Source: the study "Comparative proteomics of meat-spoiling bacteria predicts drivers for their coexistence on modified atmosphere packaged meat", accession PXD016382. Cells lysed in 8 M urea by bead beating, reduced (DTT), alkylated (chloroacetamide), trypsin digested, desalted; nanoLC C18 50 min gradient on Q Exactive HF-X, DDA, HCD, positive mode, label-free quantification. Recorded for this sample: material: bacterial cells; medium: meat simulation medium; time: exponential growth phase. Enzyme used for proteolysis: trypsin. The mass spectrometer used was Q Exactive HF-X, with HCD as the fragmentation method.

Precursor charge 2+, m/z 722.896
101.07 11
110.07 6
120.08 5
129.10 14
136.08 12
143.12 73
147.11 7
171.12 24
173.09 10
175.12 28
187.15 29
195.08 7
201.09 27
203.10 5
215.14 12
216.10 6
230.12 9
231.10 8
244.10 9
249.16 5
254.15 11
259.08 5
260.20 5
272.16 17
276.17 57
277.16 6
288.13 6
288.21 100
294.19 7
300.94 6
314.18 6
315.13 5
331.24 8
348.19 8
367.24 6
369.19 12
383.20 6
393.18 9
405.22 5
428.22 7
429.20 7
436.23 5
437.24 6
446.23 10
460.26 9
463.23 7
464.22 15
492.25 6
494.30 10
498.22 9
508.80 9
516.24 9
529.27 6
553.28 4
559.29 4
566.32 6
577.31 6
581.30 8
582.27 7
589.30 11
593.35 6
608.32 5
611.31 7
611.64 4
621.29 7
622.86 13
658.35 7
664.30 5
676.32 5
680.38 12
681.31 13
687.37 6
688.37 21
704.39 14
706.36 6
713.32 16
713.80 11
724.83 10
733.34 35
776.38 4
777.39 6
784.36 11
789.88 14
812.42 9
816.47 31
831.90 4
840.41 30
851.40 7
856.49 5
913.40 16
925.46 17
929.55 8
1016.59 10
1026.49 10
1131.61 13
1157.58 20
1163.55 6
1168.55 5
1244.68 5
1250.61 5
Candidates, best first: {"AEIDSLKVEGDLR": "weak", "AEIDSIKVEGDLR": "weak"}
Mass alone cannot separate the I and L versions.
Measured neutral mass: 1443.777 Da
Fragment ions (first sequence):
173.09	a2
175.12	y1
201.09	b2
288.21	y2
314.18	b3
429.20	b4
460.26	y4
498.22	b5-H2O
508.80	y9²⁺
516.24	b5
566.32	y10²⁺
589.30	y5
611.31	b6-H2O
622.86	y11²⁺
687.37	y12²⁺
688.37	y6
816.47	y7
856.49	b8
929.55	y8
1016.59	y9
1131.61	y10
1157.58	b11